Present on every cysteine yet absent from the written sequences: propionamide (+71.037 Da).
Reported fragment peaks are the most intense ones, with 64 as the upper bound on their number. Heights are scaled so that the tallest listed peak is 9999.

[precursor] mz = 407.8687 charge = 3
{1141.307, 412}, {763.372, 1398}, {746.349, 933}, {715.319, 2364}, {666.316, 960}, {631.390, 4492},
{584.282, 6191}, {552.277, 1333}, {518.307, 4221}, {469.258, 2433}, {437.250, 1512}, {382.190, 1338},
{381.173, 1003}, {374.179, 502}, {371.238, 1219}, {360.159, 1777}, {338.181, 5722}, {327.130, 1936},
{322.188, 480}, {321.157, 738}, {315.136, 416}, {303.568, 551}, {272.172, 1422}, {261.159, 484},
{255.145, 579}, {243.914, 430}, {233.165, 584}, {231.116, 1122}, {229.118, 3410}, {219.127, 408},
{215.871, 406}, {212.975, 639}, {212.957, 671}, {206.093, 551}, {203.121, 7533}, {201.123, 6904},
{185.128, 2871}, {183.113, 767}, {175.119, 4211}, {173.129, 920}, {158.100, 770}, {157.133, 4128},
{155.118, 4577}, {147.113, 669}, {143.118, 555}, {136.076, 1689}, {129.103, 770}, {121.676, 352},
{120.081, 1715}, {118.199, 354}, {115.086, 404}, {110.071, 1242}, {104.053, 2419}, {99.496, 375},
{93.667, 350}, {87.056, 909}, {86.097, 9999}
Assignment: DLMVPNDVYR 99%
Calculated monoisotopic mass: 1220.5860 Da | Matched intensity: 53% | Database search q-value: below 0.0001 | Protein match: Aminopeptidase (ANPEP, F1MN84) | Residues: 430-439
Assignments:
mz,ion
86.097,imm L/I
203.121,internal MV-CO
201.123,a2
338.181,y2
175.119,y1
229.118,b2
104.053,imm M
327.130,internal PND
360.159,b3
136.076,imm Y
437.250,y3
763.372,y6
382.190,y6 2+
552.277,y4
231.116,internal MV
666.316,y5
746.349,y6-NH3
87.056,imm N
321.157,y2-NH3
219.127,y3 2+

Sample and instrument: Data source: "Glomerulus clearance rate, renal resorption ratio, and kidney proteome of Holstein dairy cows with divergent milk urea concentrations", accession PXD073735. Origin (species): Bos taurus. Sample details: strain: German Holstein; material: kidney cortex and medulla; medium: total mixed ration, 15% crude protein. Peptides were produced with trypsin as the protease. Tandem mass spectra were obtained on Q Exactive HF.